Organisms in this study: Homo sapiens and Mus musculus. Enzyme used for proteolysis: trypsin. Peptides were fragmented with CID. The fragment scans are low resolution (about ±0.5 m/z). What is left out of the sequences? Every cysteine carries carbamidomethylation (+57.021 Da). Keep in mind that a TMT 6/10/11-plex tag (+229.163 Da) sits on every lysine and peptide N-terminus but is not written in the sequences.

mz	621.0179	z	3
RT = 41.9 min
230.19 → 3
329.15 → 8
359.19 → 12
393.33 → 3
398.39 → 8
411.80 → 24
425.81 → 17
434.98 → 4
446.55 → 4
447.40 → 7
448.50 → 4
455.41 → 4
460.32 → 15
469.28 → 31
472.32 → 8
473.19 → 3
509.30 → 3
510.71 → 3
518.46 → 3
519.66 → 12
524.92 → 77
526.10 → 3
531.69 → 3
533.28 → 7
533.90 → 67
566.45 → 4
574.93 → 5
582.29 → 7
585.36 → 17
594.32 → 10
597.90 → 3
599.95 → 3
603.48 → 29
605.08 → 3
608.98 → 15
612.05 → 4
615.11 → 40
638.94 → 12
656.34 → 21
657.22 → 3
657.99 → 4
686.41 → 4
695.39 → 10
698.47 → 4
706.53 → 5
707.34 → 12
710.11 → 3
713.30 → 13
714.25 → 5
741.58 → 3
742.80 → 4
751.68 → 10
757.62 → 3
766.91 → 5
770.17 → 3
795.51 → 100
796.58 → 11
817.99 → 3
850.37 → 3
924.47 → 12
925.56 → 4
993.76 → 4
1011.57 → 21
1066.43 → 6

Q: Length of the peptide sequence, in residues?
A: Peptide length = 15 residues.

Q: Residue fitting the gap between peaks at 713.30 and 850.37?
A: The two peaks differ by 137.07; this matches histidine (H), residue mass 137.06.

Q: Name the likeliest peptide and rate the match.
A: VPTEGHSEPILLPSR (confidence 0.99)

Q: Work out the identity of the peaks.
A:
329.15 → b1
359.19 → y3
398.39 → y7++
425.81 → b6++
460.32 → b7-H2O++
469.28 → b7++
472.32 → y4
473.19 → y4 13C
509.30 → b3-H2O
524.92 → b8-H2O++
533.90 → b8++
574.93 → y10++
582.29 → b9++
585.36 → y5
594.32 → y11-H2O++
603.48 → y11++
615.11 → prec-H2O+++
638.94 → b10++
656.34 → b4
657.22 → b4 13C
695.39 → b11++ or b5-H2O
698.47 → y6
713.30 → b5
714.25 → b5 13C
766.91 → y14++
795.51 → y7
796.58 → y7 13C
850.37 → b6
924.47 → y8
925.56 → y8 13C
1011.57 → y9
1066.43 → b8